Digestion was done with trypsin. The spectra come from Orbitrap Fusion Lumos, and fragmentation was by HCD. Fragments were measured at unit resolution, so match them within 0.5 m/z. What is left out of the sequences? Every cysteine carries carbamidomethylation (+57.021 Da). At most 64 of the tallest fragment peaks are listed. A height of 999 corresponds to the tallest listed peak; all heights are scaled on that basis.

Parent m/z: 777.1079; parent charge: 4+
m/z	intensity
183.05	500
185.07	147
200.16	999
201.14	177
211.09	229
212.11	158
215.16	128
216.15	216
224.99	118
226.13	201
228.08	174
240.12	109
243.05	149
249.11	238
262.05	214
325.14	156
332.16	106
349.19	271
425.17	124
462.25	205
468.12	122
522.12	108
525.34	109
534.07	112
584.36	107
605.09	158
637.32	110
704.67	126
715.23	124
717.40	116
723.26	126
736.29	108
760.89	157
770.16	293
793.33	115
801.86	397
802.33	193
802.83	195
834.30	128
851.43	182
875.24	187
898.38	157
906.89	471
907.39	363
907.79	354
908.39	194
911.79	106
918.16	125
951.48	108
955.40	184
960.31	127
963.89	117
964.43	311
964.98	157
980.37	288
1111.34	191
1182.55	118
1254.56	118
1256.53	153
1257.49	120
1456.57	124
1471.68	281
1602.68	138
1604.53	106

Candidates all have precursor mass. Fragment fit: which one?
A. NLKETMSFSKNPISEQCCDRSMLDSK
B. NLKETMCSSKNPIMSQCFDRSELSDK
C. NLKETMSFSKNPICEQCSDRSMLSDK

Option B.

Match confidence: confident, 99%
Fragment matches: a_2+ 200.16; b_2-NH3+ 211.09; b_2+ 228.08; b_4++ 243.05; y_2+ 262.05; y_3-NH3+ 332.16; y_3+ 349.19; y_4+ 462.25; y_15+++ 605.09; b_6+ 717.40; y_12++ 736.29; y_13++ 801.86; y_7+ 834.30; y_15++ 906.89; y_24+++ 960.31; y_16++ 963.89; b_8+ 964.43; y_10+ 1256.53; y_10+ iso1 1257.49; y_12+ 1471.68; y_13+ 1602.68